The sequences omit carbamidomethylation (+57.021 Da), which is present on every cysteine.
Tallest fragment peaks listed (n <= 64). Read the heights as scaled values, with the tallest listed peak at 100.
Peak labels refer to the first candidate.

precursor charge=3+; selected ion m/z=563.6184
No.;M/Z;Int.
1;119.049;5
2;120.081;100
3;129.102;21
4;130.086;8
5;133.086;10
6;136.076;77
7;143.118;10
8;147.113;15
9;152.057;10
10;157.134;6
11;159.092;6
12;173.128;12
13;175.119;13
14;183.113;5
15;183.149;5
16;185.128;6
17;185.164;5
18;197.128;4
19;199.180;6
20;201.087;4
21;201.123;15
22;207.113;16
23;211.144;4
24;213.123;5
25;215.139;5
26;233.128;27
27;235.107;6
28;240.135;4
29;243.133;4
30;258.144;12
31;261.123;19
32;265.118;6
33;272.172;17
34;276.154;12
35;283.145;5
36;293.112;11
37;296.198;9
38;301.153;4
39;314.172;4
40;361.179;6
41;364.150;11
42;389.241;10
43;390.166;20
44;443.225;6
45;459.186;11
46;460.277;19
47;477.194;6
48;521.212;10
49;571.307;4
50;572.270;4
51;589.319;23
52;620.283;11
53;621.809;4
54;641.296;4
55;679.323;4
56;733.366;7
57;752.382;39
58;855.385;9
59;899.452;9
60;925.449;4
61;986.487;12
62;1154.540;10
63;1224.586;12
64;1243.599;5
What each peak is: 147.113 (y1 +K), 276.154 (y2 +E), 389.241 (y3 +L), 460.277 (y4 +A), 589.319 (y5 +E), 752.382 (y6 +Y), 899.452 (y7 +F), 986.487 (y8 +S), 201.123 (b2 +LS), 129.102 (y1-18), 130.086 (y1-17), 258.144 (y2-18), 571.307 (y5-18), 679.323 (y11-18^2), 183.113 (b2-18), 296.198 (b3-18), 173.128 (a2), 157.134 (internal AL-28), 183.149 (internal IP-28), 185.128 (internal AL), 201.087 (internal EA), 207.113 (internal SF-28), 211.144 (internal IP), 215.139 (internal LE-28), 233.128 (internal PY-28), 235.107 (internal SF), 243.133 (internal LE), 261.123 (internal PY), 265.118 (internal YE-28), 293.112 (internal YE), 314.172 (internal EAL), 364.150 (internal ESF), 390.166 (internal PYE), 477.194 (internal PYES), 120.081 (imm F), 136.076 (imm Y)
Best hit: LSIPYESFYEALEK, probability 99%
Modifications: none
Chemical formula: C80H117N15O25
Share of listed intensity explained: 73%
Backbone bonds with an ion: 9 of 13
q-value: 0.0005
From protein: Neuroendocrine convertase 1 (Pcsk1, P63239)
Precursor neutral mass: 1687.833 Da
Order not shown by the fragments: L1-S2, I3-E6

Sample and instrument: Sample from Mus musculus. Sample conditions: strain: NOD; material: pancreatic islets. Cleavage enzyme: trypsin. Tandem mass spectra were obtained on timsTOF. Multiply charged fragments may be listed at their singly charged m/z, since the data were charge-deconvoluted.